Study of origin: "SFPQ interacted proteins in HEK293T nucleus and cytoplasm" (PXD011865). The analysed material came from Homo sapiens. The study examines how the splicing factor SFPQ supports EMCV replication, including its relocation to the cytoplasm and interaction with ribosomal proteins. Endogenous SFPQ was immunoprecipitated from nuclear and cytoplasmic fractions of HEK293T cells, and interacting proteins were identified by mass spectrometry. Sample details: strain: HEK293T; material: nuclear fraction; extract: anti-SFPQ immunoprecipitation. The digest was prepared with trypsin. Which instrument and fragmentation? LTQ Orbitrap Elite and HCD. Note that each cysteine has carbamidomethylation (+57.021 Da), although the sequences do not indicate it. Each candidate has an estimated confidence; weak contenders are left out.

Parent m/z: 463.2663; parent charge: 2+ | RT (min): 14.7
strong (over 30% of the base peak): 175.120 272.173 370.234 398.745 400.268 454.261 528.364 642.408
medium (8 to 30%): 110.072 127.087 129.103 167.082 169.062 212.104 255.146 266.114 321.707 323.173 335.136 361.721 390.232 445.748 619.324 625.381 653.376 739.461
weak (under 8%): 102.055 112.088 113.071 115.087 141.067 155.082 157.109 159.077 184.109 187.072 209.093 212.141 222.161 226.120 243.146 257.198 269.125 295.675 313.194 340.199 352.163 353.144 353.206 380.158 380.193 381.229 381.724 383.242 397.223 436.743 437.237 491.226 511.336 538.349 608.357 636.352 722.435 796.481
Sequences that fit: {"EGPNKKPR": "99%"}
Precursor error: +4.2 ppm; Bond coverage: 7 of 7; Source protein: Splicing factor, proline- and glutamine-rich (SFPQ, P23246); Protein's organism: Homo sapiens; Residues whose order the peaks leave open: none
Peak identities: 102.055 (a1) | 112.088 (imm(R-NH3)) | 127.087 (internal GP-CO) | 155.082 (internal GP) | 157.109 (y1-H2O) | 159.077 (a2) | 169.062 (b2-H2O) | 175.120 (y1) | 184.109 (internal PN-CO) | 187.072 (b2) | 212.104 (internal PN) | 243.146 (internal NK) | 255.146 (y2-NH3) | 257.198 (internal KK) | 266.114 (b3-H2O) | 269.125 (internal GPN) | 272.173 (y2) | 313.194 (y5-NH3^2) | 321.707 (y5^2) | 340.199 (internal PNK) | 361.721 (y6-NH3^2) | 370.234 (y6^2) | 380.158 (b4-H2O) | 383.242 (y3-NH3) | 390.232 (y7-NH3^2) | 397.223 (internal GPNK) | 398.745 (y7^2) | 400.268 (y3) | 454.261 (prec-H2O^2) | 511.336 (y4-NH3) | 528.364 (y4) | 625.381 (y5-NH3) | 636.352 (b6-H2O) | 642.408 (y5) | 722.435 (y6-NH3) | 739.461 (y6) | 796.481 (y7)